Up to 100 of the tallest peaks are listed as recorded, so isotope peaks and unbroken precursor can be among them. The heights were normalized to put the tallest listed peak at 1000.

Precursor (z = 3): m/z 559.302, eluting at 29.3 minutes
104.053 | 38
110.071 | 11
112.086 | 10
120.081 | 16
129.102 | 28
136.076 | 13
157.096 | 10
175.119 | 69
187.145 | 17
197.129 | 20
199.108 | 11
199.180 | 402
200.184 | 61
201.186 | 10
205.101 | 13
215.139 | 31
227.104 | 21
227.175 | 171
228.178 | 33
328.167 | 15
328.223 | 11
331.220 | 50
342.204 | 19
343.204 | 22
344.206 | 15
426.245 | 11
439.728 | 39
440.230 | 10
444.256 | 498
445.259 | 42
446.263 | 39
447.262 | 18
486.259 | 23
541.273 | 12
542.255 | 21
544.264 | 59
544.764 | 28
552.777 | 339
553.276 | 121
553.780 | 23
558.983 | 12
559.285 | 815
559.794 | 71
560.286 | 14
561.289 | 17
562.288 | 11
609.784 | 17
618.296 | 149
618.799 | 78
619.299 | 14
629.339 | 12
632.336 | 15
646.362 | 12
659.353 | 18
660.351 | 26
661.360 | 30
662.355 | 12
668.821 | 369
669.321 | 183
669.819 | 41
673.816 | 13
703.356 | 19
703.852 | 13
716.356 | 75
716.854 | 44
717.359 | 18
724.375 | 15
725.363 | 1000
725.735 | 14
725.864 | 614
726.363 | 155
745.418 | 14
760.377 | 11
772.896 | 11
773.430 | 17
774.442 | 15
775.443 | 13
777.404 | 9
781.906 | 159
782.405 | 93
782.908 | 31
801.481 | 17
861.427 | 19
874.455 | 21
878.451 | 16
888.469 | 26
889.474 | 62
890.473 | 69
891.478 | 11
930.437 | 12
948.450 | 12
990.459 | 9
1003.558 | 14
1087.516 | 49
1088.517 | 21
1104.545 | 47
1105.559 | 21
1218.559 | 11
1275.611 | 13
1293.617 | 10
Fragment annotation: 175.119 is y1 +R; 331.220 is y2 +R; 646.362 is y5 +SVE; 777.404 is y6 +M; 878.451 is y7 +T; 439.728 is y7(2+); 1104.545 is y9 +PE; 552.777 is y9(2+); 618.296 is y10(2+) +M; 668.821 is y11(2+) +T; 725.363 is y12(2+) +L; 781.906 is y13(2+) +I; 227.175 is b2 +II; 629.339 is y5-NH3; 760.377 is y6-NH3; 861.427 is y7-NH3; 990.459 is y8-NH3; 1087.516 is y9-NH3; 544.264 is y9-NH3(2+); 1218.559 is y10-NH3; 609.784 is y10-NH3(2+); 716.356 is y12-H2O(2+); 772.896 is y13-H2O(2+); 199.180 is a2; 187.145 is LT-CO internal; 197.129 is LT-H2O internal; 199.108 is PE-CO internal; 215.139 is LT internal; 227.104 is PE internal; 328.223 is ILT internal; 104.053 is imm M; 112.086 is imm R-NH3; 200.184 is a2 isotope; 201.186 is a2 2nd isotope; 228.178 is b2 isotope; 440.230 is y7(2+) isotope; 544.764 is y9-NH3(2+) isotope; 553.276 is y9(2+) isotope; 553.780 is y9(2+) 2nd isotope; 618.799 is y10(2+) isotope; 619.299 is y10(2+) 2nd isotope; 669.321 is y11(2+) isotope; 669.819 is y11(2+) 2nd isotope; 716.854 is y12-H2O(2+) isotope; 717.359 is y12-H2O(2+) 2nd isotope; 725.864 is y12(2+) isotope; 726.363 is y12(2+) 2nd isotope; 782.405 is y13(2+) isotope; 782.908 is y13(2+) 2nd isotope; 1088.517 is y9-NH3 isotope
Peptide candidates:
* IILTMPETMSVERR [99%]
Explained intensity: 68% | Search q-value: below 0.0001 | Protein: Cysteine synthase (Amuc_2014, B2UP53) | Organism: Akkermansia muciniphila | Order not fixed by the main ion series: P6-E7, S10-E12

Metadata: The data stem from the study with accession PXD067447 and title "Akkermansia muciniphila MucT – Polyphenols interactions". Organism(s): Akkermansia muciniphila ATCC BAA-835. The sample: strain: MucT (ATCC BAA-835); material: cells; medium: basal medium; treatment: vehicle control; time: 12 h. Proteins were cut into peptides with trypsin. MS2 spectra: HCD, acquired on Orbitrap Exploris 480.